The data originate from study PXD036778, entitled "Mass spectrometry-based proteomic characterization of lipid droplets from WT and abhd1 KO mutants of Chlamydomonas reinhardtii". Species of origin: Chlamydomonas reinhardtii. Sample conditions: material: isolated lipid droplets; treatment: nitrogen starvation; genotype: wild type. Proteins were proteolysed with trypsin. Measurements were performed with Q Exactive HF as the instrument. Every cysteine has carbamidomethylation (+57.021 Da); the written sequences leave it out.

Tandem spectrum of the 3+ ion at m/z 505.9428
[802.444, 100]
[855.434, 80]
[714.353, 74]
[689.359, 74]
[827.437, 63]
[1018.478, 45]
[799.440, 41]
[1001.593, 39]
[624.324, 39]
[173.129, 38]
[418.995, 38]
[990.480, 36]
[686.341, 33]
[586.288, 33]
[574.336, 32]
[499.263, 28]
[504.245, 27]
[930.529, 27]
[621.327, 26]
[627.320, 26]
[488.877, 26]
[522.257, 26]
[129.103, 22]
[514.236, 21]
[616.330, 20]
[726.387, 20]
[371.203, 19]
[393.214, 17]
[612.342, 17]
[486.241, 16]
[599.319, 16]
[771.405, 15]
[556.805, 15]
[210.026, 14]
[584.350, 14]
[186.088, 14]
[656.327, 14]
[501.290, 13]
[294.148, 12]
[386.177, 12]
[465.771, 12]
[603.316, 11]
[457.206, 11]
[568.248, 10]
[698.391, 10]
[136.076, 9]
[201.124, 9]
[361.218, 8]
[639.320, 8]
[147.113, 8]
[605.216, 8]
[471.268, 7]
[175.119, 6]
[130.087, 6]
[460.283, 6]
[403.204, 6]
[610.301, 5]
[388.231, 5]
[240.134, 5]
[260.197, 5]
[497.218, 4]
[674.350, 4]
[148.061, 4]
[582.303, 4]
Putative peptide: ANVTEAKIDNVSVR, probability 99%
Monoisotopic mass: 1514.8053 Da; Source protein: Bacterial surface antigen (D15) domain-containing protein (CHLRE_03g175200v5, A8IE32); Residues: 316-329; Precursor neutral mass: 1514.807 Da; Residues the ladder does not order: A1-N2, T4-E5, S12-V13
Interpreted peaks:
y1: 175.119
b2: 186.088
y3: 361.218
y7-NH3^2: 393.214
y4: 460.283
y8^2: 465.771
y9^2: 501.290
y10-H2O^2: 556.805
y5: 574.336
b6: 586.288
y11^2: 616.330
y6: 689.359
y7: 802.444
y8: 930.529
y9: 1001.593